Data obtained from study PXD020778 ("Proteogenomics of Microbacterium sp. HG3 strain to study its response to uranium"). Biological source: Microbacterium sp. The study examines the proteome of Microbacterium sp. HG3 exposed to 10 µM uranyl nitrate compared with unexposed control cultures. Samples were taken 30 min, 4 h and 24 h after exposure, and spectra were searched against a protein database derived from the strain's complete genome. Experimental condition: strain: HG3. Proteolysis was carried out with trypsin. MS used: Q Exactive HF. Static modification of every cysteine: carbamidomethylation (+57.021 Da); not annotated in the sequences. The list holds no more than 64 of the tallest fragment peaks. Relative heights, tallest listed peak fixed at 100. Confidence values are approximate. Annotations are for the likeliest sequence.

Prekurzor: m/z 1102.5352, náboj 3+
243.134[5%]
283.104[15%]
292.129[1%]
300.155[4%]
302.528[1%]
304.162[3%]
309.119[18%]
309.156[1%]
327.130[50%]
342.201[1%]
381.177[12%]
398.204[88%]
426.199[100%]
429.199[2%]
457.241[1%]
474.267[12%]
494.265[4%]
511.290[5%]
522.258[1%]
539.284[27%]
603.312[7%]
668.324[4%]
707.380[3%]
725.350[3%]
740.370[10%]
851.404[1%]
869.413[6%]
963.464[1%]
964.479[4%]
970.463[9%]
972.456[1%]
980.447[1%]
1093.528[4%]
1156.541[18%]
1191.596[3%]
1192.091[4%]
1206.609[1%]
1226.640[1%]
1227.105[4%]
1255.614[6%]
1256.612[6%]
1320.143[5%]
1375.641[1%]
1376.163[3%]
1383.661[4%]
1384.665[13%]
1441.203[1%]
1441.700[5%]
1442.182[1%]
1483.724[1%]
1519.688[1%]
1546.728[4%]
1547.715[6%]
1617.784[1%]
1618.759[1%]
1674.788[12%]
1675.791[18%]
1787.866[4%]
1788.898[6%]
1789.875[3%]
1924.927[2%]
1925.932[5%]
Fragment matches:
304.162  y(2) +ER
474.267  y(4) +GI
603.312  y(5) +E
740.370  y(6) +H
869.413  y(7) +E
970.463  y(8) +T
1156.541  y(9) +W
1255.614  y(10) +V
1383.661  y(11) +Q
1546.728  y(12) +Y
1617.784  y(13) +A
1674.788  y(14) +G
1787.866  y(15) +I
1924.927  y(16) +H
327.130  b(3) +[Gln->pyro-Glu]-QTN
426.199  b(4) +V
539.284  b(5) +I
668.324  b(6) +E
725.350  b(7) +G
457.241  y(4)-NH3
851.404  y(7)-H2O
1375.641  y(25)-NH3++
309.119  b(3)-H2O
522.258  b(5)-NH3
398.204  a(4)
511.290  a(5)
243.134  IE internal
292.129  YQ internal
300.155  IEG internal
342.201  VIE internal
429.199  IEGE internal
1256.612  y(10) isotope
1675.791  y(14) isotope
Call: [Gln->pyro-Glu]-QTNVIEGEAGGITQHIGAYQVWTEHEGIER - 99%
Formula: C144H217N41O49
Calculated monoisotopic mass: 3304.5749 Da
Error: +2.7 ppm
Explained intensity: 79%
Bonds covered: 19 of 29